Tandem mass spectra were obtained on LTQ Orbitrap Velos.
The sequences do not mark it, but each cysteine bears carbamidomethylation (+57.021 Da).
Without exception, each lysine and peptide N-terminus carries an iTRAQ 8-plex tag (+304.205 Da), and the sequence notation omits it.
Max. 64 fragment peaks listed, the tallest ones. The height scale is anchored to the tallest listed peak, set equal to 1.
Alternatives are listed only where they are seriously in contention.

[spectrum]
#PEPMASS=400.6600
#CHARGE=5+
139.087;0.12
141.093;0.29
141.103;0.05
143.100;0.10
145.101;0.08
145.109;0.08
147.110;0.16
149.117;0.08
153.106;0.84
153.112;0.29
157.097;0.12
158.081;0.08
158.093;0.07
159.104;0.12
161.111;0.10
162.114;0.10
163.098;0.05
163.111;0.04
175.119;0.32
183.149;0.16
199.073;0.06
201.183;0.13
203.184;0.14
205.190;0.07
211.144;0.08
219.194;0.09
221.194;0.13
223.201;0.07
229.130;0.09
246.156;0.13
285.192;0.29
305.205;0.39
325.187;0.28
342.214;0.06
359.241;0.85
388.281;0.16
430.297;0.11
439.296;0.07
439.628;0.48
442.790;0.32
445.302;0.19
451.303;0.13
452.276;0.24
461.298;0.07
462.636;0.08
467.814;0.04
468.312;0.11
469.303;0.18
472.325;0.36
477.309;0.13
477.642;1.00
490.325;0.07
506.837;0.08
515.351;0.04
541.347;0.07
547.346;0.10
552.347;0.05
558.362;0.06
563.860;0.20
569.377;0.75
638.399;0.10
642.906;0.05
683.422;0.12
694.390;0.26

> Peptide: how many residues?
9 residues.

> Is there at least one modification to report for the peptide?
No, there is none to report.

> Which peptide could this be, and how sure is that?
FKKNPLLAR
Probability correct: 0.99

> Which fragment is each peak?
158.093  y1-NH3
175.119  y1
183.149  internal-PL-CO
211.144  internal-PL
229.130  y2-NH3
246.156  y2
285.192  y5^2
325.187  internal-NPL
342.214  y6^2
359.241  y3
439.628  b3^3
442.790  b2^2
452.276  b1
472.325  y4
477.642  b4^3
547.346  internal-KN
552.347  y5-NH3
558.362  y7^2
569.377  y5
683.422  y6